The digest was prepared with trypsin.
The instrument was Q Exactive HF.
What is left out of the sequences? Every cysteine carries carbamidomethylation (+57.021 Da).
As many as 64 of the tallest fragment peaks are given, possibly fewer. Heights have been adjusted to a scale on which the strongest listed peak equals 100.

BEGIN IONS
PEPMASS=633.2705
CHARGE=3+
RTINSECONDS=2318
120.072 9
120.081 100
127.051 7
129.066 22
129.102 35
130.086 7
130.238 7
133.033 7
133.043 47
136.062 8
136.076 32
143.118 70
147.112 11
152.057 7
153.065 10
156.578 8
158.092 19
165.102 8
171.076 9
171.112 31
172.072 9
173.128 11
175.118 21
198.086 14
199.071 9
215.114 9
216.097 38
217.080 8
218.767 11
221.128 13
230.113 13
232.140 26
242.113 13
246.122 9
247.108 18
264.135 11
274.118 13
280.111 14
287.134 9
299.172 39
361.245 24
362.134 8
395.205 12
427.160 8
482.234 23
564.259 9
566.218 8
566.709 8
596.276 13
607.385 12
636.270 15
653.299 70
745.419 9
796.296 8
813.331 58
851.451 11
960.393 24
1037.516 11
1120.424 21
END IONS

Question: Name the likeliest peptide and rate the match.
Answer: AVQYSTQCFCGNSYGR
Conf.: very strong, 99%

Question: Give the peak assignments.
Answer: 175.118 (y1) | 232.140 (y2) | 395.205 (y3) | 482.234 (y4) | 596.276 (y5) | 653.299 (y6) | 813.331 (y7) | 960.393 (y8) | 1120.424 (y9) | 171.112 (b2) | 299.172 (b3) | 158.092 (y1-17) | 215.114 (y2-17) | 636.270 (y6-17) | 796.296 (y7-17) | 143.118 (a2) | 172.072 (int GN) | 230.113 (int TQ) | 120.081 (imm. F) | 133.043 (imm. C(cam)) | 136.076 (imm. Y)